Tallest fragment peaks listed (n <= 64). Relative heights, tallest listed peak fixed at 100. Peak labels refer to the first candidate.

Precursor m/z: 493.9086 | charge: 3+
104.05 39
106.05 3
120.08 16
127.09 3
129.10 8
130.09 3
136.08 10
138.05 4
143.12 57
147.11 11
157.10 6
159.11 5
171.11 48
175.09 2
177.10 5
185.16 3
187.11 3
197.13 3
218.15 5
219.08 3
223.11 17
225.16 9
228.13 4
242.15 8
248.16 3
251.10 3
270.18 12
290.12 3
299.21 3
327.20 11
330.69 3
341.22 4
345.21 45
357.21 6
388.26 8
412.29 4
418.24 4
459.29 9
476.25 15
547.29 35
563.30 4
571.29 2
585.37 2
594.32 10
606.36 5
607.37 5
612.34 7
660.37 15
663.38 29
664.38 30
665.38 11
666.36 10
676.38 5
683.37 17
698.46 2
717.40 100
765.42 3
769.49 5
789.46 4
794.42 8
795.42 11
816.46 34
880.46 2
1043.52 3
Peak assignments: [(120.08, "imm F"), (129.10, "y1-H2O"), (130.09, "y1-NH3"), (136.08, "imm Y"), (147.11, "y1"), (223.11, "a2"), (251.10, "b2"), (418.24, "y3"), (666.36, "y5"), (765.42, "y6"), (880.46, "y7"), (1043.52, "y8")]
What it could be: {"SYSVYDVFTDRK": "90%"}
Molecular formula: C67H98N16O22 | Calculated monoisotopic mass: 1478.7042 Da | Cleavages seen: 7 of 11 | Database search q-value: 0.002
Looks chimeric with: GLVGIAMPTK (2+), giving b2 171.11, y2 248.16, b3 270.18, b4 327.20, y3 345.21, y4 476.25, y5 547.29, y6 660.37, y7 717.40, y8 816.46

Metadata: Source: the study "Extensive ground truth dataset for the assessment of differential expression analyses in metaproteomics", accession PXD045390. Proteins were cut into peptides with trypsin. Fragmentation by HCD; spectra measured on Orbitrap Exploris 480.